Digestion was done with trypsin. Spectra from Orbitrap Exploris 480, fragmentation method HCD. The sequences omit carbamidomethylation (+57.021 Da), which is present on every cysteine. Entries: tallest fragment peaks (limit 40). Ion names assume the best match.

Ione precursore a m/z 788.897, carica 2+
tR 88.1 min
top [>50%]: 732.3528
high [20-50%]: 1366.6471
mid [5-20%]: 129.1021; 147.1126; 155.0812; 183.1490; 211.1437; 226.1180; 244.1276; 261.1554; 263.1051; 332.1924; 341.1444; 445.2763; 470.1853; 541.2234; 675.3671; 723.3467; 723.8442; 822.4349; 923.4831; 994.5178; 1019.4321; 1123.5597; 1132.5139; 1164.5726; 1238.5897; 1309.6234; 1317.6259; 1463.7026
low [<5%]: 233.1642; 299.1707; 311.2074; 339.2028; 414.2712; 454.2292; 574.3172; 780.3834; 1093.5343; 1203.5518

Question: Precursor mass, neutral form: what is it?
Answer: Taking the proton mass 1.00728 off the m/z and then multiplying by 2 gives 1575.779 Da.

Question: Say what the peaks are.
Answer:
mz,ion
147.11,y1
261.16,y2
332.19,y3
445.28,y4
574.32,y5
675.37,y6
822.43,y7
923.48,y8
994.52,y9
1123.56,y10
1238.59,y11
1309.62,y12
1366.65,y13
1463.70,y14
732.35,y14 2+
211.14,b2
339.20,b4
454.23,b5
1132.51,b11
129.10,y1-H2O
244.13,y2-NH3
723.35,y14-H2O 2+
723.84,y14-NH3 2+
183.15,a2
311.21,a4
780.38,precursor-NH3 2+
155.08,int(PG)
226.12,int(PGA)
299.17,int(LAN)
341.14,int(PGAD)
470.19,int(PGADE)
541.22,int(PGADEA)

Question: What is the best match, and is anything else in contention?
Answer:
#1 IPGADEATFTELANK (0.99)

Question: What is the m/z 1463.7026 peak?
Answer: What appears at m/z 1463.7026 is y14, namely the last 14 residues (PGADEATFTELANK), charge 1+.

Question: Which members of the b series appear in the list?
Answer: b2, b4, b5 and b11.